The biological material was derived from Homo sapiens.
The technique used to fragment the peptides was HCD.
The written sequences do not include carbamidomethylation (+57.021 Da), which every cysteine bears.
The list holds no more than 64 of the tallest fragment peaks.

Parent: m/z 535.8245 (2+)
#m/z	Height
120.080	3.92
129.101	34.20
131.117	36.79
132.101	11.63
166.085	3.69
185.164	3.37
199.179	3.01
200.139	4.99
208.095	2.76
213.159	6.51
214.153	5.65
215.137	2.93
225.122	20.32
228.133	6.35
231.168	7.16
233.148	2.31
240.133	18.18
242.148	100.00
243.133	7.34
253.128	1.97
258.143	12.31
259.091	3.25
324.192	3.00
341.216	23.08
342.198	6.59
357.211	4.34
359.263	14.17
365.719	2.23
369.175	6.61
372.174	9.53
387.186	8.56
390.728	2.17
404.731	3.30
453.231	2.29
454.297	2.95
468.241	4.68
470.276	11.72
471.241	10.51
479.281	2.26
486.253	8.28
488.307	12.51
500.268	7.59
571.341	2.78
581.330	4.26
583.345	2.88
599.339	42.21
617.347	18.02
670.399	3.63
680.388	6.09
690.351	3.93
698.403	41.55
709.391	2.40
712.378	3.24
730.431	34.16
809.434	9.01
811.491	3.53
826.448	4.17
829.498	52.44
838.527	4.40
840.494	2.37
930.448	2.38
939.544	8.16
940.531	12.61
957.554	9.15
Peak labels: y1 at 132.101, y2 at 231.168, y3 at 359.263, y4 at 488.307, y5 at 617.347, y6 at 730.431, y6^2+ at 365.719, y7 at 829.498, y8 at 957.554, y8^2+ at 479.281, b2 at 242.148, b3 at 341.216, b4 at 454.297, b5 at 583.345, b6 at 712.378, b8 at 939.544, b8^2+ at 470.276, y2-H2O at 213.159, y5-H2O at 599.339, y7-H2O at 811.491, y8-NH3 at 940.531, b2-NH3 at 225.122, b3-NH3 at 324.192, a2 at 214.153, internal QV-CO at 200.139, internal LE-CO at 215.137, internal QV at 228.133, internal EK-H2O at 240.133, internal LE at 243.133, internal EK at 258.143, internal EE at 259.091, internal VLE at 342.198, internal EKV at 357.211, internal EEK-H2O at 369.175, internal LEE at 372.174, internal EEK at 387.186, internal VLEE at 471.241, internal EEKV at 486.253, internal LEEK at 500.268
Rank 1: IQVLEEKVL
How sure: almost certain, 99%
Modifications: none; Theoretical neutral mass: 1069.6383 Da; Mass error: -3.6 ppm; Explained intensity: 73%; Backbone bonds with an ion: 8 of 8; Observed mass: 1069.634 Da